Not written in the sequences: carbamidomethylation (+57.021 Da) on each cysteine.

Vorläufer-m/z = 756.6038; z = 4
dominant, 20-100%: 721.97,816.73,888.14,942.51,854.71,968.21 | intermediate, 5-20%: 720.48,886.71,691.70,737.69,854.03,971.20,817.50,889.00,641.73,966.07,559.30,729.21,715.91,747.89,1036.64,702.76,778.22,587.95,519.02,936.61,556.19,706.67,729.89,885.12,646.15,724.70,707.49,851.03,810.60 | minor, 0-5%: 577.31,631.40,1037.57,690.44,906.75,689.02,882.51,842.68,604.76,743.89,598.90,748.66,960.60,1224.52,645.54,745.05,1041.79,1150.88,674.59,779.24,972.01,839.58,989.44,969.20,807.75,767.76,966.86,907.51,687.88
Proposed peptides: {"GAAYTIFDLMEQEPHIDSSSDAGEKPSK": "99%"}
Modifications: none | Mass error: -0.2 ppm | Matched intensity: 38% | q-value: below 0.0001 | Neutral mass: 3022.386 Da
Peaks accounted for: 559.30 [b6-H2O]; 577.31 [b6]; 691.70 [y19^3+]; 720.48 [y14-H2O^2+]; 729.21 [y14^2+ or y20^3+]; 816.73 [y22^3+]; 888.14 [y24^3+]; 942.51 [y25^3+]; 966.07 [y26^3+]; 971.20 [y18^2+]; 1036.64 [y19^2+]

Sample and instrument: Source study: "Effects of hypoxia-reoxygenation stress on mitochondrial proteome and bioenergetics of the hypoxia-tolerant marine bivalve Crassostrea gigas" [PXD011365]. This one is from Magallana gigas. Recorded for this sample: material: gill mitochondria; extract: phosphoprotein-enriched mitochondrial proteins. The protein sample was treated with trypsin for digestion. Fragment tolerance: 0.5 m/z.